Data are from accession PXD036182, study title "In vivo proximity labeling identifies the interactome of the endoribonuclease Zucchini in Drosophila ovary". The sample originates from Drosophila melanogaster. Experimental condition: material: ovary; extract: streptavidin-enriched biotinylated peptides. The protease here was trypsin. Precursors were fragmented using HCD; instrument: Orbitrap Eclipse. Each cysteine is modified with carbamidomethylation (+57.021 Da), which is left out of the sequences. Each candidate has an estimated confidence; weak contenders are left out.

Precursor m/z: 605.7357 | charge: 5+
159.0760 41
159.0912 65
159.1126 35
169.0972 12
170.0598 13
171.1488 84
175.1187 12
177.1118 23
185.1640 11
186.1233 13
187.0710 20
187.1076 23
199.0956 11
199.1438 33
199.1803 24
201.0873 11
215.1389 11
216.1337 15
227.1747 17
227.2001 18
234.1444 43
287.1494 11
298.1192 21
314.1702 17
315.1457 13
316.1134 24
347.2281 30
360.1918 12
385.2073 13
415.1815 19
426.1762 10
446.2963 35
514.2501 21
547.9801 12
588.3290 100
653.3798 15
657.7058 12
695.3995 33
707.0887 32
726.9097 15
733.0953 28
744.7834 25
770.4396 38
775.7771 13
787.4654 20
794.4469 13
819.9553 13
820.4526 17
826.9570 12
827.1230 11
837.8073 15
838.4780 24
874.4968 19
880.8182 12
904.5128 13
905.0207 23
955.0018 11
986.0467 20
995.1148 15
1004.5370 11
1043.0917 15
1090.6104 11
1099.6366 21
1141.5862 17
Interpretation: VVDAEWQILYNKLAKIHESGANVVLSK
Chance of being right: 0.99
Modified residues: none
Elemental formula: C138H222N36O40
Calculated mass: 3023.6444 Da
Share of listed intensity explained: 58%
Neutral mass: 3023.642 Da
Annotation:
159.0760	int DA-28
159.0912	imm(W)
171.1488	a2
187.0710	int DA
199.1438	b2
199.1803	int IL-28
201.0873	int AE
215.1389	y4-17^2
216.1337	y2-18
227.1747	int IL
234.1444	y2
287.1494	int WQ-28
314.1702	b3
315.1457	int WQ
316.1134	int DAE
347.2281	y3
385.2073	b4
415.1815	int VDAE
446.2963	y4
514.2501	b5
657.7058	y18^3
695.3995	y19^3
726.9097	y14^2
733.0953	y20^3
770.4396	y8-17
775.7771	y21^3
787.4654	y8
837.8073	y22^3
874.4968	y9
880.8182	y23^3
904.5128	y17^2
905.0207	y17^2 13C
986.0467	y18^2